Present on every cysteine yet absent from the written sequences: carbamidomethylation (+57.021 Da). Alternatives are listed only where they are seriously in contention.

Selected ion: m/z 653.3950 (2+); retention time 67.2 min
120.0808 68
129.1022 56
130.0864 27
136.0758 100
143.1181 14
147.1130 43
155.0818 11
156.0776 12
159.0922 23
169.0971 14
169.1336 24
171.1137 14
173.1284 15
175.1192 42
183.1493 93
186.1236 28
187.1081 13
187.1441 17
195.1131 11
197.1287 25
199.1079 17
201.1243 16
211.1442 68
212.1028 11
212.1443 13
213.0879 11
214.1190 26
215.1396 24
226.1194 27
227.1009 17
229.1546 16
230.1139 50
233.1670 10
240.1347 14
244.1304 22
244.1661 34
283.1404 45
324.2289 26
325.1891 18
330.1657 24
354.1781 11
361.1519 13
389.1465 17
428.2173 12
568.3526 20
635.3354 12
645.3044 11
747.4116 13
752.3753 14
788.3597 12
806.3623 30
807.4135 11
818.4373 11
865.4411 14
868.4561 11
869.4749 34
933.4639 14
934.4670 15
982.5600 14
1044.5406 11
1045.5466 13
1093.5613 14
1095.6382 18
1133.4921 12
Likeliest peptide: PILLTEAPINPK
Est. probability: 0.99
Molecular formula: C61H104N14O17 | Calculated monoisotopic mass: 1304.7704 Da | Matched intensity: 29% | Bond coverage: 5 of 11 | Measured neutral mass: 1304.775 Da | Order not fixed by the main ion series: P1-I2, T5-N10
Matched peaks:
120.0808 68 unassigned
129.1022 56 y(1)-H2O
130.0864 27 y(1)-NH3
136.0758 100 unassigned
143.1181 14 unassigned
147.1130 43 y(1)
155.0818 11 unassigned
156.0776 12 unassigned
159.0922 23 unassigned
169.0971 14 unassigned
169.1336 24 unassigned
171.1137 14 unassigned
173.1284 15 unassigned
175.1192 42 unassigned
183.1493 93 a(2)
186.1236 28 unassigned
187.1081 13 unassigned
187.1441 17 unassigned
195.1131 11 unassigned
197.1287 25 unassigned
199.1079 17 unassigned
201.1243 16 unassigned
211.1442 68 b(2)
212.1028 11 unassigned
212.1443 13 unassigned
213.0879 11 unassigned
214.1190 26 unassigned
215.1396 24 unassigned
226.1194 27 unassigned
227.1009 17 unassigned
229.1546 16 unassigned
230.1139 50 unassigned
233.1670 10 unassigned
240.1347 14 unassigned
244.1304 22 unassigned
244.1661 34 y(2)
283.1404 45 unassigned
324.2289 26 b(3)
325.1891 18 int PIN
330.1657 24 unassigned
354.1781 11 unassigned
361.1519 13 unassigned
389.1465 17 unassigned
428.2173 12 unassigned
568.3526 20 unassigned
635.3354 12 unassigned
645.3044 11 unassigned
747.4116 13 unassigned
752.3753 14 unassigned
788.3597 12 unassigned
806.3623 30 unassigned
807.4135 11 unassigned
818.4373 11 unassigned
865.4411 14 unassigned
868.4561 11 unassigned
869.4749 34 y(8)
933.4639 14 unassigned
934.4670 15 unassigned
982.5600 14 y(9)
1044.5406 11 unassigned
1045.5466 13 unassigned
1093.5613 14 unassigned
1095.6382 18 y(10)
1133.4921 12 unassigned

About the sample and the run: Organism of origin: Sporothrix sp. The enzyme used for digestion was trypsin. Spectra were recorded on Orbitrap Exploris 480 using HCD fragmentation.